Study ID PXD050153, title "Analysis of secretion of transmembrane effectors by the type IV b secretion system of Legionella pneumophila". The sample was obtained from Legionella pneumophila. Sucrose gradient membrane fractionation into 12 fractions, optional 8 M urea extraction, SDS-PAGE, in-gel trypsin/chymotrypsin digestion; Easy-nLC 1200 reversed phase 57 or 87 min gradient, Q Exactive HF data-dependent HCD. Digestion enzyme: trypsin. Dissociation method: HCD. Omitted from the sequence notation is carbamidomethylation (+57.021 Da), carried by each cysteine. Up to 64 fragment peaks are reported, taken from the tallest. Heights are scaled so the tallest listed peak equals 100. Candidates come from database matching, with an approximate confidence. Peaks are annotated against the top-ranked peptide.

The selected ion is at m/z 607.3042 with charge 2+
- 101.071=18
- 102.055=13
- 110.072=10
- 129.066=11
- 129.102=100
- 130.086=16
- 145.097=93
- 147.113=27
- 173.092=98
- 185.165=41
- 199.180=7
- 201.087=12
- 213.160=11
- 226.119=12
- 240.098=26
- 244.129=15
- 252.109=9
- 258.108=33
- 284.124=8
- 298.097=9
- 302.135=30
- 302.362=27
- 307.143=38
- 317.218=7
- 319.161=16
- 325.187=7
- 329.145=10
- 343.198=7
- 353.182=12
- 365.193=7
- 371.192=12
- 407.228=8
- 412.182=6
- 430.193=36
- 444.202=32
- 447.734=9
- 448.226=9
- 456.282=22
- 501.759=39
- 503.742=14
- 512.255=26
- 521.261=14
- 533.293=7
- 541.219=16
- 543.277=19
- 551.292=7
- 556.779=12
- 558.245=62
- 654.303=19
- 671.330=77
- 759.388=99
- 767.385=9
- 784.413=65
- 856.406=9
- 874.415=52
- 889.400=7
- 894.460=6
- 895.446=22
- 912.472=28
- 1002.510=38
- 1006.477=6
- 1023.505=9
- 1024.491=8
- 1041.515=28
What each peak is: 147.113 -> y1 +K | 307.143 -> y2 +C | 444.202 -> y3 +H | 558.245 -> y4 +N | 671.330 -> y5 +I | 784.413 -> y6 +I | 912.472 -> y7 +Q | 1041.515 -> y8 +E | 521.261 -> y8^2 | 556.779 -> y9^2 +A | 173.092 -> b2 +TA | 302.135 -> b3 +E | 430.193 -> b4 +Q | 543.277 -> b5 +I | 129.102 -> y1-H2O | 130.086 -> y1-NH3 | 541.219 -> y4-NH3 | 654.303 -> y5-NH3 | 767.385 -> y6-NH3 | 895.446 -> y7-NH3 | 448.226 -> y7-NH3^2 | 1023.505 -> y8-H2O | 1024.491 -> y8-NH3 | 512.255 -> y8-H2O^2 | 284.124 -> b3-H2O | 412.182 -> b4-H2O | 145.097 -> a2 | 201.087 -> int AE | 240.098 -> int EQ-H2O | 252.109 -> int NH | 258.108 -> int EQ | 298.097 -> int HC | 329.145 -> int AEQ | 353.182 -> int EQI-H2O | 365.193 -> int INH | 371.192 -> int EQI | 101.071 -> Imm-Q | 102.055 -> Imm-E | 110.072 -> Imm-H
Suggested sequence: TAEQIINHCK
How sure: confident
Alternative assignments: nothing close
Mods: only the fixed ones
Chemical formula: C50H84N16O17S
Theoretical neutral mass: 1212.5921 Da
Precursor mass error: +1.4 ppm
Intensity explained: 69%
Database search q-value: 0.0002